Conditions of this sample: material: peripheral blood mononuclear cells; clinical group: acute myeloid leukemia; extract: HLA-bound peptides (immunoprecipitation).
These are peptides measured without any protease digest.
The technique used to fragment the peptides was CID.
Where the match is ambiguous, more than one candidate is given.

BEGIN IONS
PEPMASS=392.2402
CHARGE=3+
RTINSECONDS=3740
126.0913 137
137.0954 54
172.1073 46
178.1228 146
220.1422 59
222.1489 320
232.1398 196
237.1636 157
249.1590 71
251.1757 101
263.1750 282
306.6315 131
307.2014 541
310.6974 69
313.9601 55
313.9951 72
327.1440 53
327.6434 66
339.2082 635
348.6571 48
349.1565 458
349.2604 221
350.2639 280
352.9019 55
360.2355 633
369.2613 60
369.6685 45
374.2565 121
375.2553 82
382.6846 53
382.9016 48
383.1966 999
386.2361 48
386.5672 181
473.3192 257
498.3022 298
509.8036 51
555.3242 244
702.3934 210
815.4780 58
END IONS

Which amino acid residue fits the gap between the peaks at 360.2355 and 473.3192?
The difference is 113.0837, which corresponds to leucine or isoleucine (L/I), residue mass 113.0841.

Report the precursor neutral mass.
Using (m/z − 1.00728) × 3, the mass is 1173.699 Da.

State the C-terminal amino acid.
That is arginine (R).

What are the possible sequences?
RVLEGFIKGR (confidence 99%)

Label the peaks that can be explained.
y2 = 232.1398 | y3 = 360.2355 | y4 = 473.3192 | y4²⁺ = 237.1636 | y5²⁺ = 310.6974 | y6²⁺ = 339.2082 | y9²⁺ = 509.8036 | b3 = 369.2613 | b4 = 498.3022 | b5 = 555.3242 | b6 = 702.3934 | b7 = 815.4780 | y3-NH3²⁺ = 172.1073 | prec-H2O³⁺ = 386.2361 | prec-NH3³⁺ = 386.5672